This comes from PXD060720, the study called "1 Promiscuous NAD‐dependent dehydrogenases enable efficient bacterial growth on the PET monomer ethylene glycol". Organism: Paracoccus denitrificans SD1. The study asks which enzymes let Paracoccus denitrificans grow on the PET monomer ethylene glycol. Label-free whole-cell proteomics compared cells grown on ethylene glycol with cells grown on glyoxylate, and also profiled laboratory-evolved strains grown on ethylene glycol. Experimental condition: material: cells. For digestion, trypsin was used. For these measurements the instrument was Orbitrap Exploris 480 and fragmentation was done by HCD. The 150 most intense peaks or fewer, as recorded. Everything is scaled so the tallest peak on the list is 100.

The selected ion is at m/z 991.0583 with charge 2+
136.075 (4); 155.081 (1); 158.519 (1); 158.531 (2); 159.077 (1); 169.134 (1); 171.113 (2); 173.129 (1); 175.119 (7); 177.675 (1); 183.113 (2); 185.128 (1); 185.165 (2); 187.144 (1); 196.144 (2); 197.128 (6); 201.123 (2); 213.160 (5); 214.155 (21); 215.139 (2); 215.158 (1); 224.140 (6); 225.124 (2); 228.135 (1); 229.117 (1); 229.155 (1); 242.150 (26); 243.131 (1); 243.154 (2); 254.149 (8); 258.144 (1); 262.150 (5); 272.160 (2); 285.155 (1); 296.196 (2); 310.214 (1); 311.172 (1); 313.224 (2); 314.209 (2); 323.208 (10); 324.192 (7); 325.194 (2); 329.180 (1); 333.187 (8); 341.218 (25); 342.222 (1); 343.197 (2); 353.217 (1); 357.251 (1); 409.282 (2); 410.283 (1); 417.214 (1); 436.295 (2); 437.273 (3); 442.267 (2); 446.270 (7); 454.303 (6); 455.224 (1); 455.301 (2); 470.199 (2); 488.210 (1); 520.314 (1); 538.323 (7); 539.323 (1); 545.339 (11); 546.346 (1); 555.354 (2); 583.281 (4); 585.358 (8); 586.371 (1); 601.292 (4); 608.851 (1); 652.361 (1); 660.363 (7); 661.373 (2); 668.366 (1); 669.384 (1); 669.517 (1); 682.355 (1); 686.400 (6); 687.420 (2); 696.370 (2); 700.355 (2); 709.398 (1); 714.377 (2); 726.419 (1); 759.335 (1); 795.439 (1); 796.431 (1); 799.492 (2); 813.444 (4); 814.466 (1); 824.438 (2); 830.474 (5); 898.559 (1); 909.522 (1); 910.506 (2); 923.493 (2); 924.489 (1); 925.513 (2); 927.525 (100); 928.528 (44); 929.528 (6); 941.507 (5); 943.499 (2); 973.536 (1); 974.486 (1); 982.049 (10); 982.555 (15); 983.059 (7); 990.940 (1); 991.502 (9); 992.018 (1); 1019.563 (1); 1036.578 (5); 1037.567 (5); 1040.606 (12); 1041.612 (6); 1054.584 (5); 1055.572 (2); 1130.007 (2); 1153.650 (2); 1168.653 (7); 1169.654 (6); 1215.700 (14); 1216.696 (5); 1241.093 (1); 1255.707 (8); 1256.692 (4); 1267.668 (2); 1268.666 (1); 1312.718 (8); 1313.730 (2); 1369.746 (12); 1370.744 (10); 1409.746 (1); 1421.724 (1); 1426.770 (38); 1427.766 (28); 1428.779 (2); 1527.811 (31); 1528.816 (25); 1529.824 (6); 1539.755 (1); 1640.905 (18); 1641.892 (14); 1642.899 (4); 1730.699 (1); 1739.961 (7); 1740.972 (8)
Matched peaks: 175.119 -> y1; 262.150 -> y2; 333.187 -> y3; 446.270 -> y4; 545.339 -> y5; 660.363 -> y6; 830.474 -> y8; 927.525 -> y9; 1040.606 -> y10; 1168.653 -> y11; 1255.707 -> y12; 1312.718 -> y13; 1369.746 -> y14; 1426.770 -> y15; 1527.811 -> y16; 1640.905 -> y17; 1739.961 -> y18; 242.150 -> b2; 341.218 -> b3; 454.303 -> b4; 555.354 -> b5; 669.384 -> b7; 726.419 -> b8; 813.444 -> b9; 941.507 -> b10; 1054.584 -> b11; 909.522 -> y9-H2O; 910.506 -> y9-NH3; 1409.746 -> y15-NH3; 224.140 -> b2-H2O; 225.124 -> b2-NH3; 323.208 -> b3-H2O; 324.192 -> b3-NH3; 436.295 -> b4-H2O; 437.273 -> b4-NH3; 538.323 -> b5-NH3; 652.361 -> b7-NH3; 709.398 -> b8-NH3; 795.439 -> b9-H2O; 796.431 -> b9-NH3; 923.493 -> b10-H2O; 1036.578 -> b11-H2O; 1037.567 -> b11-NH3; 214.155 -> a2; 313.224 -> a3; 982.049 -> parent-H2O²⁺; 982.555 -> parent-NH3²⁺; 155.081 -> internal PG; 159.077 -> internal TG; 171.113 -> internal GL; 185.128 -> internal LA; 185.165 -> internal IV-CO; 187.144 -> internal LT-CO; 197.128 -> internal LT-H2O; 201.123 -> internal LD-CO; 213.160 -> internal IV; 215.139 -> internal LT; 229.117 -> internal LD; 254.149 -> internal LTG-H2O; 272.160 -> internal LTG; 296.196 -> internal VLT-H2O; 311.172 -> internal SQI-H2O; 314.209 -> internal VLT; 329.180 -> internal SQI; 215.158 -> a2 iso1; 243.154 -> b2 iso1; 325.194 -> b3-NH3 iso1; 342.222 -> b3 iso1; 539.323 -> b5-NH3 iso1; 546.346 -> y5 iso1; 924.489 -> b10-H2O iso1; 928.528 -> y9 iso1; 929.528 -> y9 iso2; 983.059 -> parent-NH3²⁺ iso1; 1041.612 -> y10 iso1; 1169.654 -> y11 iso1; 1313.730 -> y13 iso1; 1370.744 -> y14 iso1; 1427.766 -> y15 iso1; 1428.779 -> y15 iso2; 1528.816 -> y16 iso1; 1529.824 -> y16 iso2; 1740.972 -> y18 iso1
Peptide: QIVLTGGGSQIPGLDVLASR, probability 99%
PTMs: none
Elemental formula: C86H149N25O28
Theoretical neutral mass: 1980.1004 Da
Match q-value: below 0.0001
Source protein: Cell division protein FtsA (ftsA, A1BAK8)
Protein positions: 356-375
Taxon: Paracoccus denitrificans
Precursor neutral mass: 1980.102 Da